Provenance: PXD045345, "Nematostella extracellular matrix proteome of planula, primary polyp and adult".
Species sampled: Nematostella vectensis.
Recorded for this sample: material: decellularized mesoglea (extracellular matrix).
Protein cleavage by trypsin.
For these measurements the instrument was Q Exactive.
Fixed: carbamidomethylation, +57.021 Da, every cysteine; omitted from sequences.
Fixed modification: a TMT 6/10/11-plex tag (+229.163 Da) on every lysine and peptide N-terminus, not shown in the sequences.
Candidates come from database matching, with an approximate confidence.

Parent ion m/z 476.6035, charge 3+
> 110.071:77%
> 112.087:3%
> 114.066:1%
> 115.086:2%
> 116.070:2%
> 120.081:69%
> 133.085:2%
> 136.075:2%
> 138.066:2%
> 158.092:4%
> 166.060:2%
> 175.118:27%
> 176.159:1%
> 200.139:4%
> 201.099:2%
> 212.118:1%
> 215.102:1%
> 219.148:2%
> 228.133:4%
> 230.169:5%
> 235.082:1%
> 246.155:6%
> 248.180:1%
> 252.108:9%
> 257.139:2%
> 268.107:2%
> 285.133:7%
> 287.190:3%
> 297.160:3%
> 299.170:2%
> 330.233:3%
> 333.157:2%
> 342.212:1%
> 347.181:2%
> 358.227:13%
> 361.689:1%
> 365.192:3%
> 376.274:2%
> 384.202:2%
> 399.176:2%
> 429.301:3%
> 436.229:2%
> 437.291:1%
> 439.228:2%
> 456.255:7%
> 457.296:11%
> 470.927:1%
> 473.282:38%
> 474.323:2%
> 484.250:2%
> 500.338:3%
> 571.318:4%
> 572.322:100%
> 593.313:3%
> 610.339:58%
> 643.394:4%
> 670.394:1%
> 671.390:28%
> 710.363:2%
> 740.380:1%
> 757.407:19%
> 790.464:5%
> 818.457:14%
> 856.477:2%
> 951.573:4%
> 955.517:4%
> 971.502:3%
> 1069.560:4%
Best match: GAVDVFHNLAR
Estimated confidence: almost certain
Other candidates: none in contention
Modifications: only the fixed ones | Calculated monoisotopic mass: 1426.7884 Da | Precursor mass error: +0.2 ppm | Explained intensity: 92% | Bonds covered: 10 of 10 | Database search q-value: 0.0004 | Protein: F-box domain-containing protein (NEMVEDRAFT_v1g213102, A7SJ73) | Species: Nematostella vectensis
Interpreted peaks: 175.118 = y1+; 246.155 = y2+; 473.282 = y4+; 610.339 = y5+; 757.407 = y6+; 856.477 = y7+; 971.502 = y8+; 287.190 = b1+; 358.227 = b2+; 457.296 = b3+; 572.322 = b4+; 671.390 = b5+; 818.457 = b6+; 955.517 = b7+; 1069.560 = b8+; 158.092 = y1-NH3+; 342.212 = y3-NH3+; 456.255 = y4-NH3+; 593.313 = y5-NH3+; 297.160 = y5-NH3++; 740.380 = y6-NH3+; 330.233 = a2+; 429.301 = a3+; 643.394 = a5+; 790.464 = a6+; 470.927 = precursor-NH3+++; 200.139 = int(NL-CO); 215.102 = int(VD); 228.133 = int(NL); 252.108 = int(HN); 257.139 = int(FH-CO); 285.133 = int(FH); 299.170 = int(NLA); 365.192 = int(HNL); 384.202 = int(VFH); 399.176 = int(FHN); 436.229 = int(HNLA); 110.071 = immonium H; 112.087 = immonium R-NH3; 120.081 = immonium F; 230.169 = cleaved tag